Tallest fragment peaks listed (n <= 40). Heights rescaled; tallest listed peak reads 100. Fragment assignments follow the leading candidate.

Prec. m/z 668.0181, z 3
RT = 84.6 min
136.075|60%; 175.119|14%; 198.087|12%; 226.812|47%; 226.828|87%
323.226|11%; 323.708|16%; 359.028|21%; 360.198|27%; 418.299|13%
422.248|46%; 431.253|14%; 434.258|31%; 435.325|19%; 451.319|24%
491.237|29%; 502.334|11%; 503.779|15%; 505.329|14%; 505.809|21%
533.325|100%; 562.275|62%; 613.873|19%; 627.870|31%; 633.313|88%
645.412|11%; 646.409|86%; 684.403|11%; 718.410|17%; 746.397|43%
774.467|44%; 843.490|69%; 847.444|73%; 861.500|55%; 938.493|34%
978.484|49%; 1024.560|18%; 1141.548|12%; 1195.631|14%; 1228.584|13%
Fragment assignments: 136.075: imm Y; 175.119: y1; 360.198: y3; 434.258: b1; 491.237: y4; 505.329: a2; 533.325: b2; 562.275: y5; 633.313: y6; 646.409: b3; 746.397: y7; 774.467: b4; 843.490: b5-18; 847.444: y8; 861.500: b5; 978.484: y9; 1024.560: b6; 1141.548: y10; 1228.584: y11
Sequence: (tmtpro)-EVLQSYMTLAAMGQR (firm, 99%)
Mods: a TMTpro tag on the N-terminus; Molecular formula: C80[13C]7H145N21[15N]2O26S2; Theoretical neutral mass: 2001.0348 Da; Precursor mass error: -1.2 ppm; Share of listed intensity explained: 64%; Protein's organism: Bdellovibrio bacteriovorus; Order not fixed by the main ion series: G13-Q14

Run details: Enzyme: trypsin. Instrument for these spectra: Orbitrap Fusion Lumos.